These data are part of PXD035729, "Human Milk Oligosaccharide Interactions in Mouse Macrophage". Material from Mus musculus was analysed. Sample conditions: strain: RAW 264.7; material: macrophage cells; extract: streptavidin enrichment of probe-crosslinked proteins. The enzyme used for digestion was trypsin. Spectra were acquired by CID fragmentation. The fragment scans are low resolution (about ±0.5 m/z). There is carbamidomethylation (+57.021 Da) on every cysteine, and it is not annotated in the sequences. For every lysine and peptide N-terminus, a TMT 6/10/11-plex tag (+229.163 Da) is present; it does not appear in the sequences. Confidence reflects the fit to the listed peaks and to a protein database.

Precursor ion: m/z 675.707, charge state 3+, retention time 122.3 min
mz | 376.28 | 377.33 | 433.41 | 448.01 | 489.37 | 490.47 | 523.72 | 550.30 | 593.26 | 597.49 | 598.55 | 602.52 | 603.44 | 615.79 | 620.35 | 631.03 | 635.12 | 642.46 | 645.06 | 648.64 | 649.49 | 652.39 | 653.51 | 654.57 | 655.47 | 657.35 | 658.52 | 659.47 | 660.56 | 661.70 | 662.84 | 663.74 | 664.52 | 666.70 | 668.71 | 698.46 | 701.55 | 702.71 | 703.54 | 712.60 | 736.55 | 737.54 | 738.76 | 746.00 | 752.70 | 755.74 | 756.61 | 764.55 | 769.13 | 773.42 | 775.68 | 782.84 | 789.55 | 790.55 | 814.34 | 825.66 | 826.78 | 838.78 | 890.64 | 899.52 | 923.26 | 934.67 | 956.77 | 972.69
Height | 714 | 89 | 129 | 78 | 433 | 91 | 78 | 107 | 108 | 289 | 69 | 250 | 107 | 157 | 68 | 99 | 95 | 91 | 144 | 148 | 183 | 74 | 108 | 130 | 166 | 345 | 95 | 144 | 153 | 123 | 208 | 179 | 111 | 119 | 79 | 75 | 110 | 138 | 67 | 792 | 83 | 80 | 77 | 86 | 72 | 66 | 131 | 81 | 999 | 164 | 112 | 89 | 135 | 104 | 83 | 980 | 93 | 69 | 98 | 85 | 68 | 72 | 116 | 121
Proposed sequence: DLDTVASDM[Oxidation]MVLLK
ID confidence: 70%
Could also be: DLDTVASDMM[Oxidation]VLLK - 20%
Same sequence; the site is what is uncertain.
From protein: Retinoid-inducible serine carboxypeptidase (Scpep1, Q920A5)
Taxon: Mus musculus
Ion assignments, assuming the first:
* 376.28 = y1
* 377.33 = y1+i
* 489.37 = y2
* 490.47 = y2+i
* 523.72 = b8²⁺
* 597.49 = b9²⁺
* 602.52 = y3
* 603.44 = y3+i
* 662.84 = b10²⁺
* 701.55 = y4
* 712.60 = b11²⁺
* 769.13 = b12²⁺
* 773.42 = b5
* 825.66 = b13²⁺